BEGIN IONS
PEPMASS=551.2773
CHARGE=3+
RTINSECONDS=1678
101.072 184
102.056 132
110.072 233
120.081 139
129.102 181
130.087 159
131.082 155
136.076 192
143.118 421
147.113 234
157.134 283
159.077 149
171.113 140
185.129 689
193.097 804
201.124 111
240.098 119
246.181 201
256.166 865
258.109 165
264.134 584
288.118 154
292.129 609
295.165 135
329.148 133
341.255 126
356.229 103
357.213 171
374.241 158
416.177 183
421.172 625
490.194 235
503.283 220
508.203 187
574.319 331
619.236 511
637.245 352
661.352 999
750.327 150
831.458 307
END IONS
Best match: [Carbamidomethyl]-YAESELAGLSAEQVK
Assignment confidence: 0.75
Precursor neutral mass: 1650.810 Da
Fragment ions:
m/z 661.352: y6+
m/z 193.097: a1+
m/z 185.129: int. LA
m/z 421.172: b3+
m/z 292.129: b2+
m/z 264.134: a2+
m/z 619.236: b5-H2O+
m/z 143.118: int. GL-CO
m/z 637.245: b5+
m/z 574.319: y5+
m/z 831.458: y8+
m/z 157.134: int. LA-CO
m/z 490.194: b4-H2O+
m/z 147.113: y1+
m/z 503.283: y4+
m/z 246.181: y2+
m/z 136.076: imm Y
m/z 508.203: b4+
m/z 101.072: imm Q
m/z 416.177: int. SAEQ
m/z 129.102: y1-H2O+
m/z 357.213: y3-NH3+
m/z 258.109: int. EQ
m/z 130.087: y1-NH3+
m/z 374.241: y3+
m/z 131.082: int. SA-CO
m/z 288.118: int. AES
m/z 750.327: b6+
m/z 159.077: int. SA
m/z 171.113: int. GL
m/z 329.148: int. AEQ
m/z 102.056: imm E
m/z 240.098: int. EQ-H2O
m/z 201.124: int. LS
m/z 356.229: y3-H2O+

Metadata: The sample was sourced from Methylomonas sp. Sample details: strain: DH-1; material: cells; medium: nitrate mineral salts medium with 20% methane. Digestion of the proteins employed trypsin. Instrument = Q Exactive Plus; fragmentation = HCD.